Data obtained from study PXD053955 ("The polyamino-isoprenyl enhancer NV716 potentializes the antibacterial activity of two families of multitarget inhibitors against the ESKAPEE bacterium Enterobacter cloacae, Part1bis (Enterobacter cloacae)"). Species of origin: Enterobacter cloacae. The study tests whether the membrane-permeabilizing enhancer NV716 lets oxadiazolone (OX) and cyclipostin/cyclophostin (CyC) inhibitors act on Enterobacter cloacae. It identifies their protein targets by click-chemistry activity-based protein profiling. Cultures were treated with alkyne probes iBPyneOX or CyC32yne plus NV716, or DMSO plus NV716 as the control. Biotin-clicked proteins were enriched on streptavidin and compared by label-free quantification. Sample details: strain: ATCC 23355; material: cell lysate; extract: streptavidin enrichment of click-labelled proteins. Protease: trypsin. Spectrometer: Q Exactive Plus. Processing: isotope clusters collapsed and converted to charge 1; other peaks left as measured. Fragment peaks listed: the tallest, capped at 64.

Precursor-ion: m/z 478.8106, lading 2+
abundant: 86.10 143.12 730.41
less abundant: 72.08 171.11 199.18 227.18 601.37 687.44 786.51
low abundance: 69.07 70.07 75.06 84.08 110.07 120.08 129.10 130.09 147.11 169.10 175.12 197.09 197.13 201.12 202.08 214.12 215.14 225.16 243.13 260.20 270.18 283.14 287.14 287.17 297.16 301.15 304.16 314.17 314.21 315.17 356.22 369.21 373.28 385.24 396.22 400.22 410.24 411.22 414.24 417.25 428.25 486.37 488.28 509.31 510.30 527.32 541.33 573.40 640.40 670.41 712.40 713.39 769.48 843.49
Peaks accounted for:
| m/z | ion |
|---|---|
| 147.11 | y1 |
| 260.20 | y2 |
| 373.28 | y3 |
| 486.37 | y4 |
| 573.40 | y5 |
| 687.44 | y6 |
| 786.51 | y7 |
| 171.11 | b2 |
| 270.18 | b3 |
| 129.10 | y1-H2O |
| 130.09 | y1-NH3 |
| 670.41 | y6-NH3 |
| 769.48 | y7-NH3 |
| 385.24 | y7-NH3^2 |
| 143.12 | a2 |
| 199.18 | int. IL-CO |
| 201.12 | int. SI |
| 202.08 | int. NS |
| 214.12 | int. VN |
| 227.18 | int. IL |
| 283.14 | int. VNS-H2O |
| 297.16 | int. NSI-H2O |
| 301.15 | int. VNS |
| 314.21 | int. SIL |
| 315.17 | int. NSI |
| 414.24 | int. IVNS |
| 428.25 | int. NSIL |
| 72.08 | imm(V) |
| 84.08 | imm(K-NH3) |
| 86.10 | imm(L/I) |
Putative peptide: GIVNSILIK - 99%
Mods: none
Calculated monoisotopic mass: 955.6066 Da
Mass error: +0.0 ppm
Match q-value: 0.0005
Measured neutral mass: 955.607 Da
Stretches of unproven order: G1-I2